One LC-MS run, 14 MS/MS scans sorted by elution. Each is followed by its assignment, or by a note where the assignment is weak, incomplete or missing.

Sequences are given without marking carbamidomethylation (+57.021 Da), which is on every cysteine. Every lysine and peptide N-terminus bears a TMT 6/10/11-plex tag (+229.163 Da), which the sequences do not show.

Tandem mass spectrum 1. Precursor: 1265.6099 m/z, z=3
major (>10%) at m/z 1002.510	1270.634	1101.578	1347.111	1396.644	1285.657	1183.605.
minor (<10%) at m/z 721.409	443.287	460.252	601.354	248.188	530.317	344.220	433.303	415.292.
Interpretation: NVSAGTQDVPSPPSDY[+79.9663]VERVDSPMAYSSNGK at M+2
Estimated probability: 50%
Could also be: NVSAGTQDVPS[+79.9663]PPSDYVERVDSPMAYSSNGK at M+2 15%; NVSAGTQDVPSPPS[+79.9663]DYVERVDSPMAYSSNGK at M+2 10%; NVSAGTQDVPSPPSDYVERVDS[+79.9663]PMAYSSNGK at M+2 10%
The peaks do not settle the modification site.
Fragment assignments under the best match: 433.303 y2 | 721.409 y5 | 1183.605 y9 | 1270.634 y10 | 344.220 b1 | 443.287 b2 | 530.317 b3 | 601.354 b4 | 1002.510 b8 | 1101.578 b9 | 1285.657 b11 | 415.292 a2

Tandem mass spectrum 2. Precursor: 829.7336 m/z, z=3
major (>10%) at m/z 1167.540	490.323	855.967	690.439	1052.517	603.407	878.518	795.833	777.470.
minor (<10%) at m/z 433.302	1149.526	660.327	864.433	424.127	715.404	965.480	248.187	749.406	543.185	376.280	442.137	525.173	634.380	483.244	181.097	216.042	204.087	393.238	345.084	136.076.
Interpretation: YLQDDTSDPTY[+79.9663]TSSLGGK at M+1
Estimated probability: 70%
Could also be: YLQDDTSDPT[+79.9663]YTSSLGGK at M+1 30%
The peaks do not settle the modification site.
Fragment assignments under the best match: 376.280 y1 | 433.302 y2 | 490.323 y3 | 603.407 y4 | 690.439 y5 | 777.470 y6 | 878.518 y7 | 660.327 y10++ | 393.238 b1 | 634.380 b3 | 749.406 b4 | 864.433 b5 | 965.480 b6 | 1052.517 b7 | 1167.540 b8 | 1149.526 b8-H2O | 345.084 int. TY[+79.9663] | 424.127 int. PTY[+79.9663]-H2O | 442.137 int. PTY[+79.9663] | 543.185 int. PTY[+79.9663]T | 136.076 imm Y | 216.042 imm Y(ph)

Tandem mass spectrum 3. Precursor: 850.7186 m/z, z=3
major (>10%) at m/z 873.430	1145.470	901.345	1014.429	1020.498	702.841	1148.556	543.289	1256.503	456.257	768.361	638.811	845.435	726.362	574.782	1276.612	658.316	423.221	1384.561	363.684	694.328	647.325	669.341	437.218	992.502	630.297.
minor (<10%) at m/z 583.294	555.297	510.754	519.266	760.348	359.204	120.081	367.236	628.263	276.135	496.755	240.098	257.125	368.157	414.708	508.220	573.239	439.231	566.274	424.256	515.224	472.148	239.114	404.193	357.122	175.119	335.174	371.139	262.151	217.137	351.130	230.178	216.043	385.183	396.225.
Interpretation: HGMNGFFQQQMIY[+79.9663]DSPPSR at M+1
Estimated probability: 99%
Fragment assignments: 175.119 y1 | 262.151 y2 | 359.204 y3 | 456.257 y4 | 543.289 y5 | 658.316 y6 | 901.345 y7 | 1014.429 y8 | 1145.470 y9 | 573.239 y9++ | 367.236 b1 | 424.256 b2 | 555.297 b3 | 669.341 b4 | 335.174 b4++ | 726.362 b5 | 363.684 b5++ | 873.430 b6 | 437.218 b6++ | 1020.498 b7 | 510.754 b7++ | 1148.556 b8 | 574.782 b8++ | 1276.612 b9 | 638.811 b9++ | 702.841 b10++ | 768.361 b11++ | 439.231 y4-NH3 | 1256.503 y10-NH3 | 628.263 y10-H2O++ | 1384.561 y11-NH3 | 566.274 b8-NH3++ | 630.297 b9-NH3++ | 694.328 b10-NH3++ | 845.435 a6 | 992.502 a7 | 257.125 int. QQ | 276.135 int. FQ | 357.122 int. IY[+79.9663] | 385.183 int. QQQ | 404.193 int. FQQ | 472.148 int. IY[+79.9663]D | 120.081 imm F | 216.043 imm Y(ph)

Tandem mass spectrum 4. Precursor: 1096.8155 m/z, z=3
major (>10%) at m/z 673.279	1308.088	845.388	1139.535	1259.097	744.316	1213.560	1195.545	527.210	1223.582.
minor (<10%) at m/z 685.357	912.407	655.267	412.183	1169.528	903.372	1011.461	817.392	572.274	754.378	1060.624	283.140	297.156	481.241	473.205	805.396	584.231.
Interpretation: Y[+79.9663]VLCPS[+79.9663]TTPSPAQ[+0.9840]PADRGSPAAPGQEDGA at M+1
Estimated probability: 90%
Fragment assignments: 673.279 y7 | 744.316 y8 | 912.407 y10 | 473.205 b1 | 572.274 b2 | 685.357 b3 | 845.388 b4 | 1308.088 b22++ | 655.267 y7-H2O | 1195.545 y13-NH3 | 1011.461 b6-H3PO4 | 1213.560 b8-H3PO4 | 1139.535 b19-H3PO4++ | 1223.582 b21-H3PO4++ | 1259.097 b22-H3PO4++ | 817.392 a4 | 283.140 int. PGQ | 297.156 int. AAPG | 412.183 int. PGQE | 527.210 int. PGQED | 584.231 int. PGQEDG

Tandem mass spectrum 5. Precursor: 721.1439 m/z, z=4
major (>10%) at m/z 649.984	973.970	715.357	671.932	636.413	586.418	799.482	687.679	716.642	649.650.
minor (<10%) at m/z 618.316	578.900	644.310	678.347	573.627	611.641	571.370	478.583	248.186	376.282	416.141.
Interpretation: LLDIDETEY[+79.9663]HADGGKVPIK at M+1
Estimated probability: 75%
Could also be: LLDIDET[+79.9663]EYHADGGKVPIK at M+1 15%
The peaks do not settle the modification site.
Fragment assignments under the best match: 376.282 y1 | 586.418 y3 | 578.900 y7++ | 636.413 y8++ | 671.932 y9++ | 571.370 b3 | 799.482 b5 | 716.642 p-NH3++++

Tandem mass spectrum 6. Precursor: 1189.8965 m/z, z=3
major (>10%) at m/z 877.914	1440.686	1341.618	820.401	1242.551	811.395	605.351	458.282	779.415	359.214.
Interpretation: EVFSSCSSEVVLSGDDEEYQRIY[+79.9663]TTK at M+1
Estimated probability: 40%
Could also be: EVFSSCSSEVVLSGDDEEY[+79.9663]QRIYTTK at M+1 35%; EVFSSCSSEVVLSGDDEEYQRIYT[+79.9663]TK at M+1 5%; EVFSSCSSEVVLSGDDEEYQRIYTT[+79.9663]K at M+1 5%
The peaks do not settle the modification site.
Fragment assignments under the best match: 820.401 y10++ | 877.914 y11++ | 359.214 b1 | 458.282 b2 | 605.351 b3 | 779.415 b5 | 1242.551 b9 | 1341.618 b10 | 1440.686 b11 | 811.395 y10-H2O++

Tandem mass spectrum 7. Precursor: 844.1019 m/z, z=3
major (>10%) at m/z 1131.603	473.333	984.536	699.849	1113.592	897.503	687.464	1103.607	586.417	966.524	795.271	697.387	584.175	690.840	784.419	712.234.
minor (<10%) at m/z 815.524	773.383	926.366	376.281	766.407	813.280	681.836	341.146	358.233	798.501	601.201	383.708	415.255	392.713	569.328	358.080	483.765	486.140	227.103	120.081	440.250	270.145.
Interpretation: QGPGQSLSFPENY[+79.9663]QTLPK at M+1
Estimated probability: 99%
Fragment assignments: 376.281 y1 | 473.333 y2 | 586.417 y3 | 687.464 y4 | 815.524 y5 | 699.849 y9++ | 773.383 y10++ | 358.233 b1 | 415.255 b2 | 569.328 b4 | 697.387 b5 | 784.419 b6 | 897.503 b7 | 984.536 b8 | 1131.603 b9 | 798.501 y5-NH3 | 690.840 y9-H2O++ | 766.407 b6-H2O | 966.524 b8-H2O | 1113.592 b9-H2O | 1103.607 a9 | 227.103 int. PE | 341.146 int. PEN | 358.080 int. NY[+79.9663] | 440.250 int. QTLP | 486.140 int. NY[+79.9663]Q | 584.175 int. PENY[+79.9663] | 712.234 int. PENY[+79.9663]Q | 120.081 imm F

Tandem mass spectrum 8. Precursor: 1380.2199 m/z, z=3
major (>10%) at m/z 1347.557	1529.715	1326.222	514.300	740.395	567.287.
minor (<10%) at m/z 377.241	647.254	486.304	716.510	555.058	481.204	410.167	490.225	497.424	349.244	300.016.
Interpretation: FHPEPYGLEDDQRSM[+15.9949]GY[+79.9663]DDLDY[+79.9663]GMMSDYGTAR at M+2
Estimated probability: 15%
Could also be: FHPEPYGLEDDQRSM[+15.9949]GYDDLDY[+79.9663]GMMSDY[+79.9663]GTAR at M+2 10%; FHPEPYGLEDDQRSM[+15.9949]GY[+79.9663]DDLDYGMMSDY[+79.9663]GTAR at M+2 5%
The peaks do not settle the modification site.
Fragment assignments under the best match: 567.287 y5 | 377.241 b1 | 514.300 b2 | 740.395 b4 | 1529.715 b11 | 349.244 a1 | 486.304 a2

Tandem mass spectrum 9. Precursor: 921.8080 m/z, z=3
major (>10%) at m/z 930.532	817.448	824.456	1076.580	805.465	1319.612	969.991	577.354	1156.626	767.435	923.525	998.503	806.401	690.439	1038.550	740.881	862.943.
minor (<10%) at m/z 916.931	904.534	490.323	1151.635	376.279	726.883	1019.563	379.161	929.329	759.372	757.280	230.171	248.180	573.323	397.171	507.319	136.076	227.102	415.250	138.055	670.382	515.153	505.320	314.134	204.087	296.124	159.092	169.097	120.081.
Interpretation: QTNLMLPESTVY[+79.9663]GDVDLSNK at M+1
Estimated probability: 80%
Fragment assignments: 376.279 y1 | 490.323 y2 | 577.354 y3 | 690.439 y4 | 805.465 y5 | 904.534 y6 | 1019.563 y7 | 1076.580 y8 | 1319.612 y9 | 916.931 y14++ | 573.323 b3 | 817.448 b5 | 930.532 b6 | 1156.626 b8 | 227.102 int. PE | 296.124 int. PES-H2O | 314.134 int. PES | 515.153 int. VY[+79.9663]GD | 757.280 int. PESTVY[+79.9663] | 136.076 imm Y | 230.171 cleaved tag

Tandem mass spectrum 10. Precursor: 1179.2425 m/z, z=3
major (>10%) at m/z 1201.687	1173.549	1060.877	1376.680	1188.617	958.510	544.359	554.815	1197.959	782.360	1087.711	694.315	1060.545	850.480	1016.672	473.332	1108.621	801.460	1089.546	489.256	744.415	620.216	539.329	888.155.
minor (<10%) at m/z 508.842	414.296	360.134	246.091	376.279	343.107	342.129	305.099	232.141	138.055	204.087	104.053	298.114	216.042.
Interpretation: SGDAAIVDMVPGKPMCVESFSDY[+79.9663]PPLGR at M+2
Estimated probability: 90%
Fragment assignments: 232.141 y2 | 539.329 y5 | 782.360 y6 | 1173.549 y18++ | 489.256 b3 | 744.415 b6 | 958.510 b8 | 1089.546 b9 | 1188.617 b10 | 850.480 b13++ | 1376.680 b22++ | 104.053 imm M | 216.042 imm Y(ph)

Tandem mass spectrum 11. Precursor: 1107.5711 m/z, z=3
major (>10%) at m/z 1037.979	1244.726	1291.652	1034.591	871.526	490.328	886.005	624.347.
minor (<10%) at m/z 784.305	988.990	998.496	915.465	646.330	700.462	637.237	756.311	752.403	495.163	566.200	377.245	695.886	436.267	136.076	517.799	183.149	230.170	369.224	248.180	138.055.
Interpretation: FIPINGYPIPPGY[+79.9663]AAFPAAHYQPTGPPR at M+2
Estimated probability: 90%
Fragment assignments: 369.224 y3 | 624.347 y6 | 752.403 y7 | 915.465 y8 | 1291.652 y12 | 646.330 y12++ | 1037.979 y19++ | 377.245 b1 | 490.328 b2 | 700.462 b4 | 871.526 b6 | 1034.591 b7 | 1244.726 b9 | 495.163 int. PPGY[+79.9663] | 566.200 int. PPGY[+79.9663]A | 637.237 int. PPGY[+79.9663]AA | 136.076 imm Y | 230.170 cleaved tag

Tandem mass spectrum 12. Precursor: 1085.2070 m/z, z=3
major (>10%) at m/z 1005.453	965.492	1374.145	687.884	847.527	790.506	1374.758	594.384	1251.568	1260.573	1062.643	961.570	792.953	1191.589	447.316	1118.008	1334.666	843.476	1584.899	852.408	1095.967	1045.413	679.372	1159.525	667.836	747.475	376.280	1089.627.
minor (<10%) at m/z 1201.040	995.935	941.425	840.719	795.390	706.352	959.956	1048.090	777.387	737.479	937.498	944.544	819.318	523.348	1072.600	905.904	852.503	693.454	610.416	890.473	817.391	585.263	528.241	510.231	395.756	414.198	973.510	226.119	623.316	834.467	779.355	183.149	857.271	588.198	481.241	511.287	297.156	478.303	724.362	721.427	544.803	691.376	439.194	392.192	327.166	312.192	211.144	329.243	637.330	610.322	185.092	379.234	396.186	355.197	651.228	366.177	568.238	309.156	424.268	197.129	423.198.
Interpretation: VPLAHPEDMDPSDNY[+79.9663]AEPIDTIFK at M+1
Estimated probability: 90%
Fragment assignments: 376.280 y1 | 523.348 y2 | 737.479 y4 | 852.503 y5 | 1062.643 y7 | 959.956 y14++ | 329.243 b1 | 610.416 b4 | 747.475 b5 | 544.803 b8++ | 610.322 b9++ | 1334.666 b10 | 667.836 b10++ | 817.391 b13++ | 995.935 b15++ | 1095.967 b17++ | 1201.040 b19++

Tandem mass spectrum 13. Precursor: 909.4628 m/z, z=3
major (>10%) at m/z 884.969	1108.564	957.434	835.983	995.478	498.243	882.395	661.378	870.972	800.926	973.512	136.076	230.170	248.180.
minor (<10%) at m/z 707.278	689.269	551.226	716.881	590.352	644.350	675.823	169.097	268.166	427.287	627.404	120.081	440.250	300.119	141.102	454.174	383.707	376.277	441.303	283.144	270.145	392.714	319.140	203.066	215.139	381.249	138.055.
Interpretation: VS[+79.9663]SQGNLIPARPAPAPPLY[+79.9663]SSLT at M+1
Estimated probability: 45%
Could also be: VSS[+79.9663]QGNLIPARPAPAPPLY[+79.9663]SSLT at M+1 35%
The peaks do not settle the modification site.
Fragment assignments under the best match: 957.434 y8 | 882.395 b6 | 995.478 b7 | 1108.564 b8 | 716.881 b11++ | 800.926 b13++ | 884.969 b15++ | 215.139 y2-H2O | 835.983 b15-H3PO4++ | 973.512 b17-NH3++ | 141.102 int. PA-CO | 169.097 int. PA | 454.174 int. PLY[+79.9663] | 551.226 int. PPLY[+79.9663] | 136.076 imm Y | 230.170 cleaved tag

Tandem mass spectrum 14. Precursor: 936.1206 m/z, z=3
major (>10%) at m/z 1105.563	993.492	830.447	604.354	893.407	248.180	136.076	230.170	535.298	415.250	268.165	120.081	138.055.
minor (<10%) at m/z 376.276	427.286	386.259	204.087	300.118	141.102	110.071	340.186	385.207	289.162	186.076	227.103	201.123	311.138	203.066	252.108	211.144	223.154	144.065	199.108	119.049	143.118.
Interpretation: TSSVPEYVY[+79.9663]N[+0.9840]LHLVENDFVGGR at M+1
Estimated probability: 75%
Could also be: TSSVPEYVY[+79.9663]NLHLVENDFVGGR at M+2 10%
The 1 Da shift has two readings: isotope or deamidation.
Fragment assignments under the best match: 289.162 y3 | 535.298 y5 | 893.407 y8 | 1105.563 y10 | 604.354 b4 | 830.447 b6 | 993.492 b7 | 199.108 int. PE-CO | 227.103 int. PE | 110.071 imm H | 120.081 imm F | 136.076 imm Y | 230.170 cleaved tag

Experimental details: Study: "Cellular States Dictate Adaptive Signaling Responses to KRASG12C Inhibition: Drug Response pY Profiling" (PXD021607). This one is from Homo sapiens. Sample conditions: material: KRAS G12C lung cancer cell lines; genotype: KRAS G12C; extract: phosphotyrosine peptide enrichment (anti-pY-1000 and IMAC). The digestion used trypsin. Spectra were acquired on Q Exactive.